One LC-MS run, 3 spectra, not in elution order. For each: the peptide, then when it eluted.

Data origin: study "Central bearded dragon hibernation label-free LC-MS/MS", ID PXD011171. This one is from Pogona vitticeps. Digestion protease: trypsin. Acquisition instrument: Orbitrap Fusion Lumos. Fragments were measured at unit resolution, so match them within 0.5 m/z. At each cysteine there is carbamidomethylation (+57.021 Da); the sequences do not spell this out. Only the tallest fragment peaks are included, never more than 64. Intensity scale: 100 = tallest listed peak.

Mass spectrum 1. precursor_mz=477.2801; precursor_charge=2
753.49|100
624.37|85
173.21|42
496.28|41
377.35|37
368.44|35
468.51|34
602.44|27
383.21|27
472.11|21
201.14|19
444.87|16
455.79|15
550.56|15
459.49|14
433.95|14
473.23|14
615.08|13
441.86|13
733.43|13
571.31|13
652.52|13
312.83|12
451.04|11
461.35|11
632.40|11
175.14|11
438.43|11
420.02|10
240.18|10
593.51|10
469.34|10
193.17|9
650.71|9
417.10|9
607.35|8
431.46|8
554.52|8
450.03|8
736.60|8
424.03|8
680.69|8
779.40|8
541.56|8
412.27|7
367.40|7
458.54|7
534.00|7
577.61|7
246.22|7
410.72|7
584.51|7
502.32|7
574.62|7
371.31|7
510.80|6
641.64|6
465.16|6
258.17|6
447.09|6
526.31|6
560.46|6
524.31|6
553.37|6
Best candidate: SIEKIHAR (99%)
Fragment annotation: 173.21 a2; 175.14 y1; 201.14 b2; 246.22 y2; 312.83 y5++; 377.35 y6++; 383.21 y3; 433.95 y7++; 468.51 parent-H2O++; 496.28 y4; 553.37 b5-H2O; 571.31 b5; 607.35 y5-NH3; 624.37 y5; 753.49 y6; 779.40 b7
Elution time: 28.8 minutes

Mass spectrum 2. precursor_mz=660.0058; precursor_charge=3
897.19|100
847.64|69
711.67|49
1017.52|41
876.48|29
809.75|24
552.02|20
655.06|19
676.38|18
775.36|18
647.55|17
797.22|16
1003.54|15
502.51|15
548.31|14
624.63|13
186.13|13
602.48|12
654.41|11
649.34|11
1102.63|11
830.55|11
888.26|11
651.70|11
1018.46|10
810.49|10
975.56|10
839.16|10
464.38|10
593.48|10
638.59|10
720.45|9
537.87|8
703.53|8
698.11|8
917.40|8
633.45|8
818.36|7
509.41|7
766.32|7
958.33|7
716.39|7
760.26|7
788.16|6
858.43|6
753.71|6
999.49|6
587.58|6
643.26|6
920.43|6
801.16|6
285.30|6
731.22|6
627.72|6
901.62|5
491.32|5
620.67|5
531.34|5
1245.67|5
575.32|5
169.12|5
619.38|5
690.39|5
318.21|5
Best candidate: GKVTSREGGMVTVQTENGK (99%)
Fragment annotation: 169.12 b2-NH3; 186.13 b2; 285.30 b3; 318.21 y3; 502.51 b10++; 531.34 y5-NH3; 548.31 y5; 552.02 b11++; 593.48 b12-H2O++; 602.48 b12++; 651.70 b13++; 654.41 parent-H2O+++; 676.38 y6; 775.36 y7; 797.22 y15++; 847.64 y16++; 858.43 y8-H2O; 876.48 y8; 888.26 b17++ or y17-H2O++; 897.19 y17++; 975.56 y9; 1003.54 b10; 1102.63 b11
Elution time: 34.2 minutes

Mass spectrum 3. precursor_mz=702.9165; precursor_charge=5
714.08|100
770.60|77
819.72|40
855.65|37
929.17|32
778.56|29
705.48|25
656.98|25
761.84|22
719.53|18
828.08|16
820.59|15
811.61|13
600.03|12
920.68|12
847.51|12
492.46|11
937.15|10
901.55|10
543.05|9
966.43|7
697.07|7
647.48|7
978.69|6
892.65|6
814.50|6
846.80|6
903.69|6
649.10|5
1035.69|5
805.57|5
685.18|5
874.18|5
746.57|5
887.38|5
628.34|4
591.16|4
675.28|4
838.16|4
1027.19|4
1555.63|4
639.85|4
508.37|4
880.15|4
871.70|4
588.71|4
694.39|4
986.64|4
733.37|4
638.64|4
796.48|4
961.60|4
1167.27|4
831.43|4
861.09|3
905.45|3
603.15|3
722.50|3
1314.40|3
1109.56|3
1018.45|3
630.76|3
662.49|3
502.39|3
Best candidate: IKASEGM(ox)NNGCDFDVFAVINNNTPEEHRCR (99%)
Fragment annotation: 492.46 y7++; 543.05 y8++; 600.03 y9++; 628.34 y4; 656.98 y10++; 714.08 y11++; 733.37 b7; 770.60 y12++; 778.56 b14++ or y19+++; 819.72 y13++ or b15-NH3++; 828.08 b15++; 847.51 b8; 855.65 y14++; 901.55 b16++; 929.17 y15++; 937.15 b17++; 961.60 b9; 966.43 y7-NH3; 978.69 y16++; 986.64 b18++; 1018.45 b10; 1109.56 y18++; 1167.27 y19++; 1555.63 b14
Elution time: 56.7 minutes